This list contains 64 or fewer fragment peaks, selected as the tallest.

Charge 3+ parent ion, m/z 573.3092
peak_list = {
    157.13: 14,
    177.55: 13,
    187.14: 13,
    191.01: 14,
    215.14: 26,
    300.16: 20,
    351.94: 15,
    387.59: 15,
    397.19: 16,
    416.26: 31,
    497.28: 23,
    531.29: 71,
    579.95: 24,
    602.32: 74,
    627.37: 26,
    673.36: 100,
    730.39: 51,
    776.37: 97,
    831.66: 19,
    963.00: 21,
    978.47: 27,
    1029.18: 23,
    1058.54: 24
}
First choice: LTAIDILTTCAADIQR (prob. 0.99)
Modified residues: none
Molecular formula: C73H128N20O25S
Calculated mass: 1716.9080 Da
Bonds covered: 8 of 15
From protein: U5 small nuclear ribonucleoprotein 200 kDa helicase (SNRNP200, O75643)
Protein's organism: Homo sapiens
Neutral mass: 1716.906 Da
Annotated peaks:
* 187.14 = a2
* 215.14 = b2
* 300.16 = int. AID
* 416.26 = y3
* 531.29 = y4
* 602.32 = y5
* 627.37 = b6
* 673.36 = y6
* 776.37 = y7
* 978.47 = y9

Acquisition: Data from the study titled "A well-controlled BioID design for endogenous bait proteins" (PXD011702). The sample originates from Homo sapiens. The protease used was trypsin. Measured on Q Exactive. Fragment m/z values are singly charged equivalents where a charge could be assigned, and as recorded otherwise.